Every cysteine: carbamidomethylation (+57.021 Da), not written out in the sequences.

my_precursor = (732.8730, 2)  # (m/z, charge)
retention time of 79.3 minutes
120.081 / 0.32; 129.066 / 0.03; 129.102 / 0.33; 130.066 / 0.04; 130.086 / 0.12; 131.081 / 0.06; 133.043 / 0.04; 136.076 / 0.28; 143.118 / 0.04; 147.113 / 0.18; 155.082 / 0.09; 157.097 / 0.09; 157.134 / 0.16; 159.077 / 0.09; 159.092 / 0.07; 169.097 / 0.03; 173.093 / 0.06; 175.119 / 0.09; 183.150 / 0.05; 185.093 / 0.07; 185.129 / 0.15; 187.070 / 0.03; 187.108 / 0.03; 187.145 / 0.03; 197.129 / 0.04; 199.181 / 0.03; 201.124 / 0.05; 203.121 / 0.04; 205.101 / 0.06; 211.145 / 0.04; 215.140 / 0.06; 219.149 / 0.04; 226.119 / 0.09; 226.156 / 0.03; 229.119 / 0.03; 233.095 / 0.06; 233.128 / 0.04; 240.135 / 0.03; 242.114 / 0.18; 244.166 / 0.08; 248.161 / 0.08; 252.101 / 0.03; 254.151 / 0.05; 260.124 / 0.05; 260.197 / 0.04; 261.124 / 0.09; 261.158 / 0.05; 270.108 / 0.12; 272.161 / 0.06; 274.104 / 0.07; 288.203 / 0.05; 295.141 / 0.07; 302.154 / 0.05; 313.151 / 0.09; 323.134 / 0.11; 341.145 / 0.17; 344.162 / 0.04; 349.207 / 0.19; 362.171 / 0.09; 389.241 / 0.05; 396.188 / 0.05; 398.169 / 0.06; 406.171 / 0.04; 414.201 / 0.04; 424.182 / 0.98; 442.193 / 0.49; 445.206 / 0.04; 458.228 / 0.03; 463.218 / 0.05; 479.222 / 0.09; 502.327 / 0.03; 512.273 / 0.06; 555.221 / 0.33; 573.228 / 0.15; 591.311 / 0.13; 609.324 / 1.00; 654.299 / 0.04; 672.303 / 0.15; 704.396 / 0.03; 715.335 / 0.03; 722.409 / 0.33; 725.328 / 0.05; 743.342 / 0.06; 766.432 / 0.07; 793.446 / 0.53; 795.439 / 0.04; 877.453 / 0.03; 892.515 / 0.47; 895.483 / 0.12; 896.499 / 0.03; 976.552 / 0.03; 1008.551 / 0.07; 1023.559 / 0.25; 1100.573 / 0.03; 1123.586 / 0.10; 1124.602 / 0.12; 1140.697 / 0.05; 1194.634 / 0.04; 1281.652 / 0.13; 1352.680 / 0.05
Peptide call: (pyro)-QASATMVALPYTTK
P(correct): 99%
Monoisotopic mass: 1463.7330 Da
Error: -1.1 ppm
Share of listed intensity explained: 73%
Backbone bonds with an ion: 11 of 13
Protein's organism: Dicentrarchus labrax
Precursor neutral mass: 1463.731 Da
Assigned peaks: y1-H2O (129.102), y1-NH3 (130.086), internal AS-CO (131.081), imm(Y) (136.076), y1 (147.113), a2 (155.082), internal AL-CO (157.134), internal AS (159.077), internal AT (173.093), internal LP-CO (183.150), internal AL (185.129), internal TM-CO (205.101), internal LP (211.145), internal TM (233.095), internal PY-CO (233.128), a3 (242.114), y2 (248.161), b3-H2O (252.101), internal SAT (260.124), internal PY (261.124), b3 (270.108), internal MVA (302.154), a4 (313.151), b4-H2O (323.134), b4 (341.145), internal PYT-H2O (344.162), y3 (349.207), internal PYT (362.171), a5 (414.201), b5-H2O (424.182), b5 (442.193), internal PYTT (463.218), y4 (512.273), b6-H2O (555.221), b6 (573.228), y5-H2O (591.311), y5 (609.324), b7 (672.303), y6-H2O (704.396), y6 (722.409), b8-H2O (725.328), b8 (743.342), y7 (793.446), y8 (892.515), y9 (1023.559), y10 (1124.602)

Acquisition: The sample was sourced from Dicentrarchus labrax. The sample: material: blood serum. Peptides were generated by digestion with trypsin. Spectra from Orbitrap Exploris 480.